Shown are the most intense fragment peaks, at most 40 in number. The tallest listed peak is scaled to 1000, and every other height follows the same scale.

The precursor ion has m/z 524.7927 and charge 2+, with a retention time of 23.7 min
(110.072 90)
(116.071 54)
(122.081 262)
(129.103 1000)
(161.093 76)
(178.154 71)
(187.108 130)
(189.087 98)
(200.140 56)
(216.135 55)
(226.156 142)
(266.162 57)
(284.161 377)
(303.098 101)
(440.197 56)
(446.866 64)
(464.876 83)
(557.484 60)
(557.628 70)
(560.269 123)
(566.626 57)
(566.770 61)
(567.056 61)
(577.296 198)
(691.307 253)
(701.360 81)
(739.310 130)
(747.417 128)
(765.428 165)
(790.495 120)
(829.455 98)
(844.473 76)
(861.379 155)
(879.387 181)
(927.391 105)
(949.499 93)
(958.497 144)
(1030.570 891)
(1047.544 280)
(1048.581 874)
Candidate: EEKLHKPPA (75%) / KITPHTSPAP (10%)
The fragments do not clearly separate these candidates.
Neutral mass: 1047.571 Da
Identified fragments, taking the likeliest candidate:
mz,ion
187.108,y2
284.161,y3
790.495,y7
765.428,b6
747.417,b6-H2O
844.473,b7-H2O
1048.581,prec
110.072,imm H

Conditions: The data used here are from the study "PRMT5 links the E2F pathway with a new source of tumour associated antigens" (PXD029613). The sample analysed here came from Homo sapiens. The analysis was done without digesting the sample with a protease. Instrument | Orbitrap Fusion Lumos.